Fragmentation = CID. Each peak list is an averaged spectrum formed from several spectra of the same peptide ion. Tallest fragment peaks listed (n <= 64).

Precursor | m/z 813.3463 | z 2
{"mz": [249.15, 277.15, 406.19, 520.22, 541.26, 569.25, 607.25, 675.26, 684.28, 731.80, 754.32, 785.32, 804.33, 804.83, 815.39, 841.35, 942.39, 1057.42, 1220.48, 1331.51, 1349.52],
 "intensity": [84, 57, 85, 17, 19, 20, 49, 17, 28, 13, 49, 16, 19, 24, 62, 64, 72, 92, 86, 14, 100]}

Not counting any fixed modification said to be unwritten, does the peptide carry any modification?
The answer is no.

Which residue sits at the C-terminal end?
It is lysine (K).

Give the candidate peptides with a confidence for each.
YIEYDTSFSEDEK
Estimated confidence: 0.99

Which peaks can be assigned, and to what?
y4 at 520.22; y5 at 607.25; y6 at 754.32; y7 at 841.35; y8 at 942.39; y9 at 1057.42; y10 at 1220.48; y11 at 1349.52; y11++ at 675.26; y12++ at 731.80; b2 at 277.15; b3 at 406.19; b4 at 569.25; b5 at 684.28; b6 at 785.32; y11-H2O at 1331.51; a2 at 249.15; a4 at 541.26; precursor-H2O++ at 804.33; precursor-H2O++ isotope at 804.83

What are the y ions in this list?
y4, y5, y6, y7, y8, y9, y10, y11 and y12.

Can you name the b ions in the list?
b2, b3, b4, b5 and b6.

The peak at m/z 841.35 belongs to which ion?
The signal at m/z 841.35 is annotated y7: the last 7 residues (SFSEDEK), charge 1+.